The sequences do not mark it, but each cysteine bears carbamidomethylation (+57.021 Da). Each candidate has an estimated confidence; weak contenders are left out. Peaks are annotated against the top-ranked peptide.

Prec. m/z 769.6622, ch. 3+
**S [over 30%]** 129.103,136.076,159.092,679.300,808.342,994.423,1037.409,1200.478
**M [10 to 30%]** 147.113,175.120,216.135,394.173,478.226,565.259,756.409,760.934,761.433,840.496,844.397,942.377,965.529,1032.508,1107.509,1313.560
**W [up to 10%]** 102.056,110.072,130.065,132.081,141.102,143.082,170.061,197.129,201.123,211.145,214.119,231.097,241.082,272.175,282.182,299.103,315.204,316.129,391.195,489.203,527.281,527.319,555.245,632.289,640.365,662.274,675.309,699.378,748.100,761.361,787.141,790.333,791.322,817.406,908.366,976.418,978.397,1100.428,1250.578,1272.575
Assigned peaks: {"y1 +R": 175.120, "y3 +SE": 391.195, "y4 +S": 478.226, "y5 +S": 565.259, "y6 +N": 679.300, "y7 +E": 808.342, "y8 +W": 994.423, "y9 +I": 1107.509, "b2 +SK": 216.135, "b3^2+ +T": 159.092, "b6 +EAD": 632.289, "b8 +M[+15.9949]E": 908.366, "b9 +E": 1037.409, "b10 +Y": 1200.478, "b11 +I": 1313.560, "y6-NH3": 662.274, "y7-H2O": 790.333, "y7-NH3": 791.322, "y8-H2O": 976.418, "y8-NH3^2+": 489.203, "int(TE)": 231.097, "int(WE)": 316.129, "E immonium": 102.056, "Y immonium": 136.076}
Interpretation: SKTEADM[+15.9949]EEYIWENSSSER
Est. probability: 99%
Mods: oxidation on M7 | Precursor error: +0.1 ppm | Explained intensity: 62% | Bonds covered: 13 of 18 | Source protein: Small ribosomal subunit protein mS35 (MRPS35, P82673) | Protein's organism: Homo sapiens

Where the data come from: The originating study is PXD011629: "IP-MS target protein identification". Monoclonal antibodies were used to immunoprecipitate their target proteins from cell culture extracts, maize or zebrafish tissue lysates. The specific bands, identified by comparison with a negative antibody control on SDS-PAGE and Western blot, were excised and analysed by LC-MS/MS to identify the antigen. Recorded for this sample: material: SDS-PAGE gel band of immunoprecipitate; treatment: immunoprecipitation with monoclonal antibody; extract: antibody pull-down, in-gel digest. Proteolysis: trypsin. Fragmentation: HCD.